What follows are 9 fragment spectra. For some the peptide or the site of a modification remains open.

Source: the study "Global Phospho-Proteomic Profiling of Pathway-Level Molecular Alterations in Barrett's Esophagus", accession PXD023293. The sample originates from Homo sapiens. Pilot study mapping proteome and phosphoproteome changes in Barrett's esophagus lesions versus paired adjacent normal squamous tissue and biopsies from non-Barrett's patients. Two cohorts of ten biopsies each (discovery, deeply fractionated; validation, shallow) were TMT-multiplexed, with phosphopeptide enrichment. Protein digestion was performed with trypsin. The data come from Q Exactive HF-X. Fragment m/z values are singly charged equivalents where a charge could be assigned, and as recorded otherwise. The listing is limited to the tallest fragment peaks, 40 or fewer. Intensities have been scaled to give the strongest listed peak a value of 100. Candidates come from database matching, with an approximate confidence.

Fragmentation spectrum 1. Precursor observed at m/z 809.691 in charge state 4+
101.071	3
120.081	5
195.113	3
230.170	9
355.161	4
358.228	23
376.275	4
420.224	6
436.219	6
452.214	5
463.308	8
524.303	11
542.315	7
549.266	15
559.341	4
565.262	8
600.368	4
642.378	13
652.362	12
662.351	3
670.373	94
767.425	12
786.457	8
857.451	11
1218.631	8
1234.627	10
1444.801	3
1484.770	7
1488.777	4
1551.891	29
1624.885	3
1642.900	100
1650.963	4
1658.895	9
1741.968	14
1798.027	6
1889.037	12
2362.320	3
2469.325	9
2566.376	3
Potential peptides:
- [TMT6plex]-QPSQPPP[Oxidation]QEIFVPTTK[TMT6plex]EPC[Carbamidomethyl]HSK[TMT6plex] (speculative)
- [TMT6plex]-QPSQPP[Oxidation]PQEIFVPTTK[TMT6plex]EPC[Carbamidomethyl]HSK[TMT6plex] (speculative)
Same sequence; the site is what is uncertain.
Observed mass: 3234.735 Da
Assigned peaks for the leading candidate: 101.07 is Q immonium, 120.08 is F immonium, 195.11 is internal PP, 230.17 is intact tag, 358.23 is b1, 376.28 is y1, 420.22 is y5-H2O^2+, 436.22 is internal QPPP[Oxidation], 463.31 is y2, 524.30 is b3-H2O, 542.32 is b3, 565.26 is internal PPP[Oxidation]QE, 600.37 is y3, 642.38 is a4, 652.36 is b4-H2O, 670.37 is b4, 767.43 is b5, 786.46 is internal PTTK[TMT6plex]E, 857.45 is y5, 1234.63 is b9, 1444.80 is y8, 1624.89 is y10-H2O, 1642.90 is y10, 1741.97 is y11, 1889.04 is y12, 2469.33 is y17, 2566.38 is y18

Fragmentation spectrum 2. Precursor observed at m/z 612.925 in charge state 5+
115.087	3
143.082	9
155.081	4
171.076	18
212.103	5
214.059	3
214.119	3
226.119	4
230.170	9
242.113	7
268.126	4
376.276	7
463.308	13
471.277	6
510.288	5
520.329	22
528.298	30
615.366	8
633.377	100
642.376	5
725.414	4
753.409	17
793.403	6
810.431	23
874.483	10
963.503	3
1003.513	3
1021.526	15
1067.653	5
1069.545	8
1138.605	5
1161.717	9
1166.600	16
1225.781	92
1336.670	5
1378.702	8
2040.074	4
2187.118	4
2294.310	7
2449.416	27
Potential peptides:
- [TMT6plex]-GPSGPQGPGGPP[Oxidation]GPK[TMT6plex]GNSGEP[Oxidation]GAP[Oxidation]GSK[TMT6plex] (speculative)
Observed mass: 3059.589 Da
Assigned peaks: 143.08 is internal P[Oxidation]G-CO, 155.08 is internal GP, 171.08 is internal P[Oxidation]G, 212.10 is internal GPG, 226.12 is internal PQ, 230.17 is intact tag, 242.11 is internal PSG, 376.28 is y1, 463.31 is y2, 471.28 is b3, 510.29 is b4-H2O, 520.33 is y3, 528.30 is b4, 615.37 is y4-H2O, 633.38 is y4, 725.41 is a6, 753.41 is b6, 793.40 is b7-NH3, 810.43 is b7, 874.48 is y7, 963.50 is y16-NH3^2+, 1021.53 is b10, 1378.70 is y26-H2O^2+, 2040.07 is y17, 2187.12 is b20

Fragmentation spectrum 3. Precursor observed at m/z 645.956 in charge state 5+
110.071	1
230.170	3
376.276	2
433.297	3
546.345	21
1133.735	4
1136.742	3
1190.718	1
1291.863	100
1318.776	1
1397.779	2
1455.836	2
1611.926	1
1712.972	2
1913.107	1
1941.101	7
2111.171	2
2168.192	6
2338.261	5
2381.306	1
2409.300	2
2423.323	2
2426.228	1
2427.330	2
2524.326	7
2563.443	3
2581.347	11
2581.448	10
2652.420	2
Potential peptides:
- [TMT6plex]-GGLGSP[Oxidation]GPK[TMT6plex]GDK[TMT6plex]GEP[Oxidation]GGP[Oxidation]GADGVP[Oxidation]GK[TMT6plex] (speculative)
Observed mass: 3224.744 Da
Assigned peaks: 230.17 is intact tag, 376.28 is y1, 433.30 is y2, 546.35 is y3, 1397.78 is b11, 1913.11 is a14, 1941.10 is b14, 2111.17 is b16, 2168.19 is b17, 2338.26 is b19, 2381.31 is a20, 2409.30 is b20, 2524.33 is b21, 2581.35 is b22

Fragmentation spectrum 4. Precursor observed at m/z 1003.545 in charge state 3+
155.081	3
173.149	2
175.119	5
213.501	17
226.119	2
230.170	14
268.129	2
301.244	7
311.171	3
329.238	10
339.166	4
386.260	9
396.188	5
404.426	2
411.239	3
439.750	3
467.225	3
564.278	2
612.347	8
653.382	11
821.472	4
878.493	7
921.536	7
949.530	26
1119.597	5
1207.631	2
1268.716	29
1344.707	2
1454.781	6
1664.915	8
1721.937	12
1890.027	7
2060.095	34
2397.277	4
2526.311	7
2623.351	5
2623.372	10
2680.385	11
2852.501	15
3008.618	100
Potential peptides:
- [TMT6plex]-VGPP[Oxidation]GPAGAP[Oxidation]GPAGPLGEP[Oxidation]GK[TMT6plex]EGPP[Oxidation]GLR (fair)
Observed mass: 3007.613 Da
Assigned peaks: 155.08 is internal GP, 175.12 is y1, 226.12 is internal GPA, 230.17 is intact tag, 268.13 is internal GPP[Oxidation], 301.24 is a1, 329.24 is b1, 339.17 is internal P[Oxidation]GPA, 386.26 is b2, 396.19 is internal P[Oxidation]GPAG, 467.23 is internal P[Oxidation]GPAGA, 612.35 is y6, 653.38 is b5, 821.47 is b7, 878.49 is b8, 921.54 is a9, 949.53 is b9, 1119.60 is b11, 1268.72 is y10, 1344.71 is b14, 1454.78 is y12, 1664.92 is y14, 1721.94 is y15, 1890.03 is y17, 2060.10 is y19, 2397.28 is b22, 2526.31 is y25, 2623.37 is y26, 2680.39 is y27, 3008.62 is parent

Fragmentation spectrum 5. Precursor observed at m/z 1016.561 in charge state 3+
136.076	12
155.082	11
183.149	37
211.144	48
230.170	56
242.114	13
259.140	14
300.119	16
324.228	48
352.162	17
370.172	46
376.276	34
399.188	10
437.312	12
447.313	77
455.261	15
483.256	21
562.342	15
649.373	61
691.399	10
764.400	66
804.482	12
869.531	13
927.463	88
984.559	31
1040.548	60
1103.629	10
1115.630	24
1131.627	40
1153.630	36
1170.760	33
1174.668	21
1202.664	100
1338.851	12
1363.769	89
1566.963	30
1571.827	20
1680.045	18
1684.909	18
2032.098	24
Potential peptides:
- SPDVLK[TMT6plex]DFAPGSQLPILLYDSDAK[TMT6plex] (firm)
Observed mass: 3046.661 Da
Assigned peaks: 136.08 is Y immonium, 155.08 is internal PG, 183.15 is internal LP-CO, 211.14 is internal LP, 230.17 is intact tag, 242.11 is internal PGS, 300.12 is b3, 324.23 is internal LPI, 370.17 is internal PGSQ, 376.28 is y1, 399.19 is b4, 437.31 is internal LPIL, 447.31 is y2, 483.26 is internal PGSQL, 562.34 is y3, 649.37 is y4, 691.40 is internal K[TMT6plex]DFA, 764.40 is y5, 869.53 is b6, 927.46 is y6, 984.56 is b7, 1040.55 is y7, 1103.63 is a8, 1131.63 is b8, 1153.63 is y8, 1174.67 is a9, 1202.66 is b9, 1363.77 is y10, 1571.83 is b13, 1684.91 is b14

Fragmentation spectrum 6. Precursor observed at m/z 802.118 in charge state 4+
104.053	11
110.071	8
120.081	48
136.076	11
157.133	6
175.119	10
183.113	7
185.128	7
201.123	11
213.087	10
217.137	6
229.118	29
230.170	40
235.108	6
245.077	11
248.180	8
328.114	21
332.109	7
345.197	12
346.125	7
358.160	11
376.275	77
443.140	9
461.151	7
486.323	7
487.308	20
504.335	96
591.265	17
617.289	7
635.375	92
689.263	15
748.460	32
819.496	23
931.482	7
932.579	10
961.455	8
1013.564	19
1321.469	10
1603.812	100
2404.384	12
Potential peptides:
- LDETDDPDDYGDRESGC[Carbamidomethyl]SFVLALMQK[TMT6plex] (good)
Observed mass: 3204.443 Da
Assigned peaks: 104.05 is M immonium, 120.08 is F immonium, 136.08 is Y immonium, 157.13 is internal LA-CO, 185.13 is internal LA, 201.12 is a2, 213.09 is internal DP, 229.12 is b2, 230.17 is intact tag, 235.11 is internal SF, 245.08 is internal DE, 328.11 is internal DDP, 332.11 is internal TDD, 346.13 is internal DET, 358.16 is b3, 376.28 is y1, 443.14 is internal DDPD, 461.15 is internal DETD, 486.32 is y2-H2O, 487.31 is y2-NH3, 504.34 is y2, 635.38 is y3, 689.26 is b6, 748.46 is y4, 819.50 is y5, 932.58 is y6

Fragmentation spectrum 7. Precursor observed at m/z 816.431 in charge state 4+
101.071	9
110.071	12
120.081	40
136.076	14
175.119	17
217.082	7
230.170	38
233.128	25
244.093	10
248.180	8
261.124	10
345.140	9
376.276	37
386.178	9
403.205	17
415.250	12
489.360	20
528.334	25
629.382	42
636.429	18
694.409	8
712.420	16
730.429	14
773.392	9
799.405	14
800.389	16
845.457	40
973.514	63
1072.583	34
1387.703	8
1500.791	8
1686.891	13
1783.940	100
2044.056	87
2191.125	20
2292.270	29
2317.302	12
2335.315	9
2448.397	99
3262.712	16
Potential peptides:
- [TMT6plex]-GQLTTDQVFPYPSVLNEEQTQFLK[TMT6plex] plus a sodium ion in place of a proton (+21.982 Da), site not determined (good)
Observed mass: 3261.695 Da
Assigned peaks: 101.07 is Q immonium, 120.08 is F immonium, 136.08 is Y immonium, 217.08 is internal TD, 230.17 is intact tag, 233.13 is internal PY-CO, 244.09 is internal DQ, 261.12 is internal PY, 345.14 is internal TDQ, 376.28 is y1, 415.25 is b2, 489.36 is y2, 528.33 is b3, 629.38 is b4, 636.43 is y3, 712.42 is b5-H2O, 730.43 is b5, 845.46 is b6, 973.51 is b7, 1072.58 is b8, 1387.70 is y9, 1500.79 is y10, 1686.89 is y12, 1783.94 is y13, 2044.06 is y15, 2191.13 is y16, 3262.71 is parent

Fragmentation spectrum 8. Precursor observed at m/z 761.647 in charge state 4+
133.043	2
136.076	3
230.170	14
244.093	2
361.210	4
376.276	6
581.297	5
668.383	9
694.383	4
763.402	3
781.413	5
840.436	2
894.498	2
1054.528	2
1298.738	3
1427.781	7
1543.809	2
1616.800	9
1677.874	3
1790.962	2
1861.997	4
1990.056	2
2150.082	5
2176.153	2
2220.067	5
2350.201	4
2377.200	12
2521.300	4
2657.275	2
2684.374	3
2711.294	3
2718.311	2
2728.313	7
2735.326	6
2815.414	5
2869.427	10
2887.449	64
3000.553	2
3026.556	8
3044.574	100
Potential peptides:
- [TMT6plex]-MYGISLC[Carbamidomethyl]QAILDETK[TMT6plex]GDYEK[TMT6plex], carrying a sodium ion in place of a proton (+21.982 Da) at an undetermined site (good)
Observed mass: 3042.559 Da
Assigned peaks: 133.04 is C(cam) immonium, 136.08 is Y immonium, 230.17 is intact tag, 361.21 is b1, 376.28 is y1, 581.30 is b3, 668.38 is y3, 694.38 is b4, 763.40 is b5-H2O, 781.41 is b5, 840.44 is y5, 894.50 is b6, 1054.53 is b7, 1298.74 is y7, 1427.78 is y8, 1616.80 is b12, 1677.87 is y10, 1790.96 is y11, 1862.00 is y12, 1990.06 is y13, 2150.08 is y14, 2350.20 is y16

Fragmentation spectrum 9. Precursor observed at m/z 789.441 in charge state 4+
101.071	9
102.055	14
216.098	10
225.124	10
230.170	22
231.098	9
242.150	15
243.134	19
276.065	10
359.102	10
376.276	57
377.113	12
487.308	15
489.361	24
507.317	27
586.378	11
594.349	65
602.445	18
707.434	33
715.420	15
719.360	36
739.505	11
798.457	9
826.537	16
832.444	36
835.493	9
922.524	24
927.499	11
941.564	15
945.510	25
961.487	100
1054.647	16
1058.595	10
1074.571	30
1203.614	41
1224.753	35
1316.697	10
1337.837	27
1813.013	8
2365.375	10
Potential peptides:
- EK[TMT6plex]VETELQGVC[Carbamidomethyl]DTVLGLLDSHLIK[TMT6plex] (firm)
Observed mass: 3153.735 Da
Assigned peaks: 101.07 is Q immonium, 102.06 is a1, 230.17 is intact tag, 359.10 is internal C[Carbamidomethyl]DT-H2O, 376.28 is y1, 377.11 is internal C[Carbamidomethyl]DT, 487.31 is b2, 489.36 is y2, 586.38 is b3, 602.45 is y3, 715.42 is b4, 739.51 is y4, 798.46 is b5-H2O, 826.54 is y5, 927.50 is b6-H2O, 941.56 is y6, 945.51 is b6, 1054.65 is y7, 1058.60 is b7, 1224.75 is y9, 1337.84 is y10, 1813.01 is y14